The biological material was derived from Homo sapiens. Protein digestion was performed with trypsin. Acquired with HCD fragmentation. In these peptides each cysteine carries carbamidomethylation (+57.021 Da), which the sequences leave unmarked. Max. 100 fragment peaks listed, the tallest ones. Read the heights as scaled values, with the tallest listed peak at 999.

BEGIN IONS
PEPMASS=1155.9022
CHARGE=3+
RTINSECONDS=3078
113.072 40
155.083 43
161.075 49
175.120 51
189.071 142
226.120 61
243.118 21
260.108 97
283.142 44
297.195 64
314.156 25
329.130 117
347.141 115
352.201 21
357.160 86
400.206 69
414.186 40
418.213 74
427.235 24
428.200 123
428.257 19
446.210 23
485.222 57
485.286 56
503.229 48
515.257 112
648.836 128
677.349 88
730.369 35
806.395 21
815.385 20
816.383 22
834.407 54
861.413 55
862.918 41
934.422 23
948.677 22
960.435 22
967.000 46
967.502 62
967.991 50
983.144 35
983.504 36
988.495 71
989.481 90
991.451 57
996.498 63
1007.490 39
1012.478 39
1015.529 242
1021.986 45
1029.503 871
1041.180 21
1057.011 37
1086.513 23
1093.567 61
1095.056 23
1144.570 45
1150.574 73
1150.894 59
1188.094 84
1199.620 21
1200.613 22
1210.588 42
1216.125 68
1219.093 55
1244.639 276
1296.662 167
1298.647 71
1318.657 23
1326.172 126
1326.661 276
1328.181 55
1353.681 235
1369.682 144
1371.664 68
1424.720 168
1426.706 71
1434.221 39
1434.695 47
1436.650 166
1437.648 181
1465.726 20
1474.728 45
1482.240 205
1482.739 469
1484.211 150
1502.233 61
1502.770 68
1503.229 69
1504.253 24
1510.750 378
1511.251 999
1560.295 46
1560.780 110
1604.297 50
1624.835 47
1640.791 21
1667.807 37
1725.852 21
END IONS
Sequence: GMASVGPQSYGGGMRPPPNSLAGPGLPAMNMGPGVR (confident)
Explained intensity: 73%; Cleavages seen: 23 of 35; Source protein: Single-stranded DNA-binding protein 4 (SSBP4, Q9BWG4); Protein's organism: Homo sapiens; Order not fixed by the main ion series: G1-M2, P7-Q8, G12-M14, P17-N19, S20-L21, G25-L26, P27-A28, N30-M31, P33-V35
Ions assigned: internal-GP (155.083), a2 (161.075), y1 (175.120), b2 (189.071), internal-PQ (226.120), b3 (260.108), internal-GPQ (283.142), b4-H2O (329.130), b4 (347.141), internal-PAMN (414.186), a5 (418.213), b5-H2O (428.200), y4 (428.257), b5 (446.210), b6-H2O (485.222), y5 (485.286), b6 (503.229), y10 2+ (515.257), y13 2+ (648.836), y14 2+ (677.349), y7 (730.369), b9 (815.385), y8 (861.413), b10-H2O (960.435), y20 2+ (967.000), y20 2+ M+1 (967.502), y10-NH3 (1012.478), y21 2+ (1015.529), y10 (1029.503), b22 2+ (1057.011), y22 2+ (1093.567), y23-NH3 2+ (1150.574), y12 (1199.620), y12 M+1 (1200.613), b26-NH3 2+ (1210.588), y25 2+ (1216.125), b26 2+ (1219.093), y26 2+ (1244.639), y13 (1296.662), y27 2+ (1326.172), y14 (1353.681), y28 2+ (1369.682), y15 (1424.720), b15 (1436.650), b15 M+1 (1437.648), y30 2+ (1482.240), y30 2+ M+1 (1482.739), y31-NH3 2+ (1502.233), y31 2+ (1510.750), y31 2+ M+1 (1511.251), y32 2+ (1560.295), y17 (1624.835)